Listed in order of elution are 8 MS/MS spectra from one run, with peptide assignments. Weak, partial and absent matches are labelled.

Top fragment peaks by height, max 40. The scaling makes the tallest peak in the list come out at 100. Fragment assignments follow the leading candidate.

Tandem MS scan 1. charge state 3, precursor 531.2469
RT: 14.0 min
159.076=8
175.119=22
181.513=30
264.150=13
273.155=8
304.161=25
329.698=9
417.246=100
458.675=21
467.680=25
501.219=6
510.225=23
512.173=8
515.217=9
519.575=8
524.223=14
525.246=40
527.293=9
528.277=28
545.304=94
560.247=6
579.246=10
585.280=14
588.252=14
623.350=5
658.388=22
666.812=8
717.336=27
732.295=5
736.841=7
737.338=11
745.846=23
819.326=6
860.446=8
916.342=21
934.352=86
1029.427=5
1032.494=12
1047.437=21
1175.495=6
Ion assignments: none made
First choice: unidentified
Observed mass: 1590.719 Da

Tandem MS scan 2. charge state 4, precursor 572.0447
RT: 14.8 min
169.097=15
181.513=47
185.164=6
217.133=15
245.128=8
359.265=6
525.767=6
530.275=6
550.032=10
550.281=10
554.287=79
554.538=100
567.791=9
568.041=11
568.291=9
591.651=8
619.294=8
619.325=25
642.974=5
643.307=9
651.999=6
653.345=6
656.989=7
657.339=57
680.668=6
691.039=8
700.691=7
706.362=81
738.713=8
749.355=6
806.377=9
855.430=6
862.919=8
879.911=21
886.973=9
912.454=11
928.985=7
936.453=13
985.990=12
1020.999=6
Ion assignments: 359.27 y3 +LVK, 619.33 y16(3+), 657.34 y17(3+) +N, 706.36 y18(3+) +F, 738.71 y19(3+) +P, 554.29 y19(4+), 169.10 b2 +AP, 642.97 b17(3+), 680.67 b18(3+) +L, 567.79 parent-NH3(4+), 554.54 y19(4+) M+1, 568.04 parent-NH3(4+) M+1, 568.29 parent-NH3(4+) M+2, 643.31 b17(3+) M+1
First choice: APFNGTEQLRSPNRNEDLVK (confidence 0.90)
Modified residues: none
Precursor error: -2.8 ppm
Intensity explained: 62%
Bond coverage: 6 of 19
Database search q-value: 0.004
Protein's organism: Chlamydomonas reinhardtii
Observed mass: 2284.150 Da

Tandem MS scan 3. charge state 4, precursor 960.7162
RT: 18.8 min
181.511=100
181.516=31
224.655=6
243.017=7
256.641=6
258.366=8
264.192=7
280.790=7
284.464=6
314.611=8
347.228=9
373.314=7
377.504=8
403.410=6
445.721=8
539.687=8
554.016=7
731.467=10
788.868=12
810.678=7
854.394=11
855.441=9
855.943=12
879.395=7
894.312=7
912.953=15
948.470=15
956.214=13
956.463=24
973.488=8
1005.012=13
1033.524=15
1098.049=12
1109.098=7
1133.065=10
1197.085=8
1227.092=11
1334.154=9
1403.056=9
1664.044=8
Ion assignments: none made
First choice: none found
Observed mass: 3838.836 Da

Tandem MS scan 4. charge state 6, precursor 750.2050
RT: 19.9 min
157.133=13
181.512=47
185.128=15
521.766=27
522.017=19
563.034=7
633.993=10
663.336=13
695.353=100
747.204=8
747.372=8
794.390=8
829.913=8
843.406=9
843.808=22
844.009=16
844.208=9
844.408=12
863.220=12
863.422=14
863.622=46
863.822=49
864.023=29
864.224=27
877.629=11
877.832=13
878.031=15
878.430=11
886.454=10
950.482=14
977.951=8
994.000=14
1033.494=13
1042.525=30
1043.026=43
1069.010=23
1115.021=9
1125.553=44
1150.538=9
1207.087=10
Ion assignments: 794.39 y13(2+), 829.91 y14(2+) +A, 886.45 y15(2+) +L, 950.48 y17(2+) +GA, 633.99 y17(3+), 994.00 y18(2+) +S, 1042.53 y19(2+) +P, 695.35 y19(3+), 185.13 b2 +LA, 1033.49 b18(2+), 1069.01 b19(2+) +A, 1125.55 b20(2+) +L, 1207.09 b21(2+) +Y, 157.13 a2, 747.20 parent-H2O(6+), 747.37 parent-NH3(6+), 1043.03 y19(2+) M+1
First choice: LAVNC(+57.02)HTVC(+57.02)DEELRPLGTALYPSGALANHSC(+57.02)RPSTVQVFR (confidence 0.90)
Modified residues: carbamidomethylation on C5, carbamidomethylation on C9 and carbamidomethylation on C31
Precursor error: -1.9 ppm
Intensity explained: 46%
Bond coverage: 10 of 39
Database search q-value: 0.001
Protein's organism: Chlamydomonas reinhardtii
Observed mass: 4495.186 Da

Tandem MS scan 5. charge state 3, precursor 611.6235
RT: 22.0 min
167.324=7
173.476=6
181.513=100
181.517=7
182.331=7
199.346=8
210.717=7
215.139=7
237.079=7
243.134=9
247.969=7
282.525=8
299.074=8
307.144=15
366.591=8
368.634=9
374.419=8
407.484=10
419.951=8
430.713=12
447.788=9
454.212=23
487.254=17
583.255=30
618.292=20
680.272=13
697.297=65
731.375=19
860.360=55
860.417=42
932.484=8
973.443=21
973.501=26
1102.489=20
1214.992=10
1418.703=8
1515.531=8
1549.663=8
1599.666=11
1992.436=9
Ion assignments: 307.14 y2 +C(+57.02)K, 454.21 y3 +F, 583.26 y4 +E, 697.30 y5 +N, 860.36 y6 +Y, 973.44 y7 +L, 1102.49 y8 +E, 487.25 b4, 618.29 b5 +M, 731.38 b6 +L, 860.42 b7 +E, 430.71 b7(2+), 973.50 b8 +L, 680.27 y5-NH3, 215.14 internal LE-CO, 243.13 internal LE
First choice: TKEQMLELYNEFC(+57.02)K (confidence 0.99)
Modified residues: carbamidomethylation on C13
Precursor error: +0.1 ppm
Intensity explained: 58%
Bond coverage: 9 of 13
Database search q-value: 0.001
Observed mass: 1831.849 Da

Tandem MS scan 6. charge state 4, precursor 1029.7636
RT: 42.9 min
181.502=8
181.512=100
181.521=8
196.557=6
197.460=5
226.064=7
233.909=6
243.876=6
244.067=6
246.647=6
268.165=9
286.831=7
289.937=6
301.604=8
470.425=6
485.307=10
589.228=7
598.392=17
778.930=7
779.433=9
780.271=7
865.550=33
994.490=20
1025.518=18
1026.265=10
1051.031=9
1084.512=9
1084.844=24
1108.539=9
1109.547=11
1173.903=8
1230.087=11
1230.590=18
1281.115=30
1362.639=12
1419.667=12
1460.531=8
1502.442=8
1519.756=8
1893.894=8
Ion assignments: 1519.76 y14, 994.49 y18(2+), 1051.03 y19(2+) +I, 1108.54 y20(2+) +D, 1230.09 y22(2+) +NE, 1084.51 y29(3+), 485.31 b5, 598.39 b6 +L, 865.55 b9 +PAV, 778.93 b15(2+), 1025.52 parent-NH3(4+), 268.17 internal PAV, 779.43 b15(2+) M+1, 1084.84 y29(3+) M+1, 1230.59 y22(2+) M+1
First choice: AKSVVLPAVPVSMNYTNEDIPFSHPSATPLTSC(+57.02)YGLPR (confidence 0.60) / anything else (confidence 0.40)
Observed mass: 4115.025 Da

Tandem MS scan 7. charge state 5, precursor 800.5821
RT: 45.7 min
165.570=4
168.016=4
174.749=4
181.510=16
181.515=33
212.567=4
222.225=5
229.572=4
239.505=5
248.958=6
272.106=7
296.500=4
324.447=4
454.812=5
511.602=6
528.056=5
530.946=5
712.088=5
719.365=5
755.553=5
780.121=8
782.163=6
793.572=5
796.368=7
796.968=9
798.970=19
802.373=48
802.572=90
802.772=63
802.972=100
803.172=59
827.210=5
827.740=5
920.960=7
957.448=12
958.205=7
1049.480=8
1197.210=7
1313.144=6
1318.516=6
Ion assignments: none made
First choice: not identified
Observed mass: 3997.874 Da

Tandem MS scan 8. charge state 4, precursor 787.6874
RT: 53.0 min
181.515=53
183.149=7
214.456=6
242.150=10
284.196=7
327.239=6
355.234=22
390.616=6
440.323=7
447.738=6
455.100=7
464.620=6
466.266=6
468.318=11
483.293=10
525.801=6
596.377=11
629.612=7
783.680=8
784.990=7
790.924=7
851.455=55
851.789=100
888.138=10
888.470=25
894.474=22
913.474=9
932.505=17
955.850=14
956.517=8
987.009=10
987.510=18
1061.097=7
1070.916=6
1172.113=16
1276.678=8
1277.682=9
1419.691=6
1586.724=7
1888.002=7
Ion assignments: 894.47 y8, 447.74 y8(2+), 790.92 y14(2+), 913.47 y17(2+) +ASS, 987.01 y18(2+) +F, 1276.68 y24(2+), 851.46 y24(3+), 284.20 b3 +IGL, 355.23 b4 +A, 468.32 b5 +L, 596.38 b6 +Q, 327.24 a4, 440.32 a5, 242.15 internal GLA, 851.79 y24(3+) M+1, 987.51 y18(2+) M+1
First choice: IGLALQPIANALFASSPFKEGKPTGYLSTR (confidence 0.90)
Modified residues: none
Precursor error: +2.4 ppm
Intensity explained: 54%
Bond coverage: 8 of 29
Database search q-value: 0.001
Protein's organism: Chlamydomonas reinhardtii
Observed mass: 3146.720 Da

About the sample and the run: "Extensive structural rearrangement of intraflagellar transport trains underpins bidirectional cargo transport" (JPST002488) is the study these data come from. The sample was prepared from Chlamydomonas reinhardtii. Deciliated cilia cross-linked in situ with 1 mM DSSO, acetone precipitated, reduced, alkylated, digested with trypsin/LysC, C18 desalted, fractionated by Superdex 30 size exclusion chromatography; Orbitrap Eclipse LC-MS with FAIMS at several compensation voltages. Recorded for this sample: strain: CC-4422 (dhc1b-3, mt+); genotype: dhc1b-3 temperature-sensitive dynein-2 heavy chain mutant; material: cilia; treatment: 34 °C for 10 hours, in situ DSSO cross-linking; medium: Tris-acetate-phosphate (TAP); extract: DSSO cross-linked peptides, size exclusion chromatography fraction; fraction: SEC A3. Digested with trypsin. What were the spectra measured on? Orbitrap Eclipse.